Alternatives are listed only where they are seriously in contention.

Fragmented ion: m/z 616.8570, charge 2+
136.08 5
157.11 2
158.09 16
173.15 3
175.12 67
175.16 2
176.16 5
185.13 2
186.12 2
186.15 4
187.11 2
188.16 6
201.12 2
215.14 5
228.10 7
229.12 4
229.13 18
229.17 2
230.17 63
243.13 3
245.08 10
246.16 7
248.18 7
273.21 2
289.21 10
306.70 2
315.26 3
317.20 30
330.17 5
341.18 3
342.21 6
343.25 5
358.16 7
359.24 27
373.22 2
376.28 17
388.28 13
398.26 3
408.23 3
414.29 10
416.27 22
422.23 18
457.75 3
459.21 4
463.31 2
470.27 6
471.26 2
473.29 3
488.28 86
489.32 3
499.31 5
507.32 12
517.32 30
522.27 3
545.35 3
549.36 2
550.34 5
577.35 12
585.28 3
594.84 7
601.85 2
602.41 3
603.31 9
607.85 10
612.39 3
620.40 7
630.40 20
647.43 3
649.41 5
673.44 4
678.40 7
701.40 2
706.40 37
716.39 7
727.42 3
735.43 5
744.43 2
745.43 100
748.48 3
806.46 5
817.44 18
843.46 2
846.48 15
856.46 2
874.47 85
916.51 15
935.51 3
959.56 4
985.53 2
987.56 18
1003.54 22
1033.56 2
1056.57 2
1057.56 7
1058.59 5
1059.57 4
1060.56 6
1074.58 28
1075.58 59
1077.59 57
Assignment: [TMT6plex]-SVTLDELAR [0.99]
Mods: a TMT 6/10/11-plex tag on the N-terminus
Chemical formula: C50[13C]4H94N13[15N]O18
Calculated mass: 1231.6975 Da
Explained intensity: 64%
Bond coverage: 8 of 8
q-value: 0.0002
Source protein: Dihydroxyacetone phosphate acyltransferase (Gnpat, A0A0B4KHK0)
Residues: 401-409
Protein's organism: Drosophila melanogaster
Neutral mass: 1231.699 Da
Residues whose order the peaks leave open: none
Peak labels: y1 (175.12), y2 (246.16), y3 (359.24), y4 (488.28), y5 (603.31), y6 (716.39), y7 (817.44), y8 (916.51), b1 (317.20), b2 (416.27), b3 (517.32), b4 (630.40), b5 (745.43), b6 (874.47), b7 (987.56), b8 (1058.59), y1-H2O (157.11), y1-NH3 (158.09), y2-NH3 (229.13), y3-NH3 (342.21), y4-H2O (470.27), y4-NH3 (471.26), b2-H2O (398.26), b3-H2O (499.31), b4-H2O (612.39), b5-H2O (727.42), b6-H2O (856.46), a1 (289.21), a2 (388.28), a3 (489.32), a4 (602.41), a6 (846.48), a7 (959.56), parent-H2O++ (607.85), int. LA (185.13), int. VT (201.12), int. TL (215.14), int. LD (229.12), int. EL (243.13), int. DE (245.08), int. TLD (330.17), int. LDE (358.16), int. TLDE (459.21), whole tag (230.17)

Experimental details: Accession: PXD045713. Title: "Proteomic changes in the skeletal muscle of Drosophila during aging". The sample was sourced from Drosophila melanogaster. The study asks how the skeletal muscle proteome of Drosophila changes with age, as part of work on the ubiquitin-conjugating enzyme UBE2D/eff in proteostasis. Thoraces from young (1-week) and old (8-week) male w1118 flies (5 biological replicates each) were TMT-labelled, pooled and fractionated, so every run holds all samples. Sample conditions: run type: fraction series; strain: w1118; material: thorax (skeletal muscle), male; mixed conditions: age 1 week and 8 weeks; fraction: 14. Proteins were proteolysed with trypsin. The mass spectrometer used was Orbitrap Fusion, with HCD as the fragmentation method.